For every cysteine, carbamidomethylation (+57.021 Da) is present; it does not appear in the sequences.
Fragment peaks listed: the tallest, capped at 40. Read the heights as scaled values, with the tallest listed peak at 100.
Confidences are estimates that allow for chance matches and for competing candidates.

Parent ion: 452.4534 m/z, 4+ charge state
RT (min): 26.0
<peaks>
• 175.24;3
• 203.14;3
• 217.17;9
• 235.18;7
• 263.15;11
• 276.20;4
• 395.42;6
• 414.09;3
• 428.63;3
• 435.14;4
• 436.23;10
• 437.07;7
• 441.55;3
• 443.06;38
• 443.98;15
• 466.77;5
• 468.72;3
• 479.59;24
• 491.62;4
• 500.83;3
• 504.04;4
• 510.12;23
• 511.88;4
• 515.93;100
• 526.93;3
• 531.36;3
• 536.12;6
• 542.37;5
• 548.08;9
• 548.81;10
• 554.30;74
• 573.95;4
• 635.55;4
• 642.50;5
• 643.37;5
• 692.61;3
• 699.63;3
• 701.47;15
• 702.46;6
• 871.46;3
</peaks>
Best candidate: FDFNHFQPMTHEEK
Reliability: 99%
Theoretical neutral mass: 1805.7832 Da
Explained intensity: 52%
Cleavages seen: 7 of 13
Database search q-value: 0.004
Protein's organism: Eubacterium limosum
Residues the ladder does not order: F1-D2, H5-Q7, P8-T10, E13-K14
Fragment annotation: 515.93 y12^3+, 554.30 y13^3+ or b13^3+, 263.15 b2, 436.23 y7^2+, 548.08 y13-H2O^3+, 235.18 a2, 642.50 y10^2+, 542.37 y4, 276.20 y2, 871.46 y7, 203.14 y3^2+, 699.63 y11^2+, 468.72 b7^2+

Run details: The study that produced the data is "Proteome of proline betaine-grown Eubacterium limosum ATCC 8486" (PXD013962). The sample was taken from Eubacterium limosum. Conditions of this sample: strain: ATCC 8486; material: cells; medium: defined medium with 50 mM proline betaine; treatment: growth substrate proline betaine. Enzyme used for proteolysis: trypsin. The instrument in this experiment was Orbitrap Fusion. Fragment tolerance: 0.5 m/z.